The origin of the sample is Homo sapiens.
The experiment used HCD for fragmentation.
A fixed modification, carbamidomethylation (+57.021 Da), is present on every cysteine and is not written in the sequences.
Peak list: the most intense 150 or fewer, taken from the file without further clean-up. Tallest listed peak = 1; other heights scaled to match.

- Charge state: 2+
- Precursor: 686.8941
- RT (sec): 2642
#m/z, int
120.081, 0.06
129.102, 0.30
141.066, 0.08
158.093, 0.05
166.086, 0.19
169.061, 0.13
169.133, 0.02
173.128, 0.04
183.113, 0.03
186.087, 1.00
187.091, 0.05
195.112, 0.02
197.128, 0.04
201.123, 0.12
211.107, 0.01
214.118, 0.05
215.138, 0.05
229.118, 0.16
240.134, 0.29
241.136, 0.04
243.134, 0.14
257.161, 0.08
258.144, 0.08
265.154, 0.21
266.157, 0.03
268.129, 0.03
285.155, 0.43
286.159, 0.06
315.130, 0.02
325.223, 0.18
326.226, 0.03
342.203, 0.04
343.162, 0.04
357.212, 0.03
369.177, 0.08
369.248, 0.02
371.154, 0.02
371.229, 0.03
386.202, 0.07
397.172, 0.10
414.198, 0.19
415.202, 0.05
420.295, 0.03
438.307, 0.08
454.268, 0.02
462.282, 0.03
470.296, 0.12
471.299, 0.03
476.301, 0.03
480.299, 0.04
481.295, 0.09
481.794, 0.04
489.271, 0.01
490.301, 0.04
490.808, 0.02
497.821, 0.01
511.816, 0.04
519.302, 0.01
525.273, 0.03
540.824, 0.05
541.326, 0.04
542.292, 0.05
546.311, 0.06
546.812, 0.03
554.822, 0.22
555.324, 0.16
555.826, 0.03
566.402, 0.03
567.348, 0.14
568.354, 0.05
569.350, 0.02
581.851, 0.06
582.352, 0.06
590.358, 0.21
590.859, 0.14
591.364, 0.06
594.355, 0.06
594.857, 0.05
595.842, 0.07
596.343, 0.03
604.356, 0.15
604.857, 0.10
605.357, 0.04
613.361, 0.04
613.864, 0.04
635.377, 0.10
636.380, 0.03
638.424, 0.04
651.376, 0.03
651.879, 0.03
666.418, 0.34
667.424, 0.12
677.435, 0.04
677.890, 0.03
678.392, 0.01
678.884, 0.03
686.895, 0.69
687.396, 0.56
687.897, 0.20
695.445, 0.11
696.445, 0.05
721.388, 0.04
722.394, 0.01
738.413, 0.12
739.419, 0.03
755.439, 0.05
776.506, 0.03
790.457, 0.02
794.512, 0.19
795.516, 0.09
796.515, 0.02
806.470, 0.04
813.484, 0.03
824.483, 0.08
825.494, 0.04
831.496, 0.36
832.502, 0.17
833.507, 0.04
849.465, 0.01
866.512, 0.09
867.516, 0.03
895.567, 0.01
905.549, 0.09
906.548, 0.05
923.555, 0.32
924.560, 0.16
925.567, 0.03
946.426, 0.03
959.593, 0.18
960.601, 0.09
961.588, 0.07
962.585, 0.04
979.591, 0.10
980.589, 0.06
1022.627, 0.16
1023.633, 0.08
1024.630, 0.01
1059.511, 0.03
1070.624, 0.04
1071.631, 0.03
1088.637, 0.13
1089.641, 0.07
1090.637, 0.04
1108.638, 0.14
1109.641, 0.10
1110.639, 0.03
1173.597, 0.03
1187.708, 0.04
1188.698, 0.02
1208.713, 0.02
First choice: ANVEKPVKLEVF
Posterior probability: 99%
Molecular formula: C64H105N15O18
Calculated mass: 1371.7762 Da
Precursor error: -1.9 ppm
Share of listed intensity explained: 74%
Taxon: Homo sapiens
Neutral mass: 1371.774 Da
Marked peaks: 166.09 = y1 | 265.15 = y2 | 635.38 = y5 | 831.50 = y7 | 959.59 = y8 | 480.30 = y8^2 | 1088.64 = y9 | 1187.71 = y10 | 594.36 = y10^2 | 651.38 = y11^2 | 186.09 = b2 | 285.16 = b3 | 414.20 = b4 | 542.29 = b5 | 738.41 = b7 | 866.51 = b8 | 979.59 = b9 | 490.30 = b9^2 | 1108.64 = b10 | 554.82 = b10^2 | 604.36 = b11^2 | 489.27 = y4-18 | 813.48 = y7-18 | 1070.62 = y9-18 | 169.06 = b2-17 | 268.13 = b3-17 | 397.17 = b4-17 | 721.39 = b7-17 | 961.59 = b9-18 | 481.30 = b9-18^2 | 546.31 = b10-17^2 | 595.84 = b11-17^2 | 158.09 = a2 | 257.16 = a3 | 386.20 = a4 | 677.89 = precursor-18^2 | 686.90 = precursor^2 | 169.13 = int. PV-28 | 197.13 = int. PV | 201.12 = int. VE-28 | 211.11 = int. VE-18 | 214.12 = int. NV | 215.14 = int. LE-28 | 229.12 = int. VE | 240.13 = int. EK-18 | 243.13 = int. LE | 258.14 = int. EK | 325.22 = int. KPV | 342.20 = int. LEV | 343.16 = int. NVE | 357.21 = int. VEK | 371.23 = int. KLE | 438.31 = int. PVKL | 454.27 = int. VEKP | 470.30 = int. VKLE | 567.35 = int. PVKLE | 666.42 = int. PVKLEV | 120.08 = immonium F | 187.09 = b2 iso1 | 241.14 = int. EK-18 iso1 | 266.16 = y2 iso1 | 286.16 = b3 iso1 | 326.23 = int. KPV iso1 | 415.20 = b4 iso1 | 471.30 = int. VKLE iso1 | 481.79 = b9-18^2 iso1 | 490.81 = b9^2 iso1 | 546.81 = b10-17^2 iso1 | 555.32 = b10^2 iso1 | 555.83 = b10^2 iso2 | 568.35 = int. PVKLE iso1 | 594.86 = y10^2 iso1 | 596.34 = b11-17^2 iso1 | 604.86 = b11^2 iso1 | 605.36 = b11^2 iso2 | 636.38 = y5 iso1 | 651.88 = y11^2 iso1 | 667.42 = int. PVKLEV iso1 | 678.39 = precursor-18^2 iso1 | 687.40 = precursor^2 iso1 | 687.90 = precursor^2 iso2 | 722.39 = b7-17 iso1 | 739.42 = b7 iso1 | 832.50 = y7 iso1 | 833.51 = y7 iso2 | 867.52 = b8 iso1 | 960.60 = y8 iso1 | 962.59 = b9-18 iso1 | 980.59 = b9 iso1 | 1071.63 = y9-18 iso1 | 1089.64 = y9 iso1 | 1090.64 = y9 iso2 | 1109.64 = b10 iso1 | 1110.64 = b10 iso2